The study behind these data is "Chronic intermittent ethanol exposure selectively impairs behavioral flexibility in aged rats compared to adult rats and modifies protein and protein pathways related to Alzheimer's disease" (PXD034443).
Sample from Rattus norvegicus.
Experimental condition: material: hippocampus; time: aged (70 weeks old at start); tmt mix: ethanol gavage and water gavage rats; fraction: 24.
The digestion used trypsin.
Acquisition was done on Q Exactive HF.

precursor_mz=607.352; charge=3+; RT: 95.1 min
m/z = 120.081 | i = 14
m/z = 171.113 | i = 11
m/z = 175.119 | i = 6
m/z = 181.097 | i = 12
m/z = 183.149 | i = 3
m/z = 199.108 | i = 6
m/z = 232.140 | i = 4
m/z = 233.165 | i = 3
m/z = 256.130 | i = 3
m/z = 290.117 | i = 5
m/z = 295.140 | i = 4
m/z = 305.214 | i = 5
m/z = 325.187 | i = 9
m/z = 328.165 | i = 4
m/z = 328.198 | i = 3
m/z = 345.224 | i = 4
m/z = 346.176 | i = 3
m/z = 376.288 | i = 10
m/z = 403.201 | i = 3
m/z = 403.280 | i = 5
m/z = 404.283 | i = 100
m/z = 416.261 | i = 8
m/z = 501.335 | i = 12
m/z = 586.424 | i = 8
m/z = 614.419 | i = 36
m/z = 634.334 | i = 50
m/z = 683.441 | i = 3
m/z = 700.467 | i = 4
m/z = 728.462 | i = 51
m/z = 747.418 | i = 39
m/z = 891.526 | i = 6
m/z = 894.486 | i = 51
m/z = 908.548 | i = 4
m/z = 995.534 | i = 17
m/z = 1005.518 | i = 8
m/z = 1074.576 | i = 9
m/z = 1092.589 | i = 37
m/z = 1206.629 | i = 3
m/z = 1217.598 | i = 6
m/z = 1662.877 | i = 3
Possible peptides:
  (tmtpro)-VPINPTFISMAIGR, 0.99
PTMs: a TMTpro tag on the N-terminus | Chemical formula: C77[13C]7H139N19[15N]2O21S | Calculated mass: 1819.0351 Da | Intensity explained: 92% | Backbone bonds with an ion: 12 of 13 | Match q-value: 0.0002 | From protein: WASH complex subunit 5 (Washc5, A0A8I6AFP0) | Position in protein: 215-228 | Taxon: Rattus norvegicus | Precursor neutral mass: 1819.034 Da
Labelled peaks:
m/z = 120.081 | i = 14 | label = imm F
m/z = 171.113 | i = 11 | label = internal-IG
m/z = 175.119 | i = 6 | label = y1
m/z = 181.097 | i = 12 | label = internal-PT-H2O
m/z = 183.149 | i = 3 | label = ?
m/z = 199.108 | i = 6 | label = internal-PT
m/z = 232.140 | i = 4 | label = y2
m/z = 233.165 | i = 3 | label = ?
m/z = 256.130 | i = 3 | label = ?
m/z = 290.117 | i = 5 | label = internal-SMA
m/z = 295.140 | i = 4 | label = ?
m/z = 305.214 | i = 5 | label = cleaved tag
m/z = 325.187 | i = 9 | label = internal-PIN
m/z = 328.165 | i = 4 | label = internal-PTF-H2O
m/z = 328.198 | i = 3 | label = y3-NH3
m/z = 345.224 | i = 4 | label = y3
m/z = 346.176 | i = 3 | label = internal-PTF
m/z = 376.288 | i = 10 | label = a1
m/z = 403.201 | i = 3 | label = internal-ISMA
m/z = 403.280 | i = 5 | label = ?
m/z = 404.283 | i = 100 | label = b1
m/z = 416.261 | i = 8 | label = y4
m/z = 501.335 | i = 12 | label = b2
m/z = 586.424 | i = 8 | label = a3
m/z = 614.419 | i = 36 | label = b3
m/z = 634.334 | i = 50 | label = y6
m/z = 683.441 | i = 3 | label = ?
m/z = 700.467 | i = 4 | label = a4
m/z = 728.462 | i = 51 | label = b4
m/z = 747.418 | i = 39 | label = y7
m/z = 891.526 | i = 6 | label = ?
m/z = 894.486 | i = 51 | label = y8
m/z = 908.548 | i = 4 | label = b6-H2O
m/z = 995.534 | i = 17 | label = y9
m/z = 1005.518 | i = 8 | label = ?
m/z = 1074.576 | i = 9 | label = y10-H2O
m/z = 1092.589 | i = 37 | label = y10
m/z = 1206.629 | i = 3 | label = y11
m/z = 1217.598 | i = 6 | label = ?
m/z = 1662.877 | i = 3 | label = ?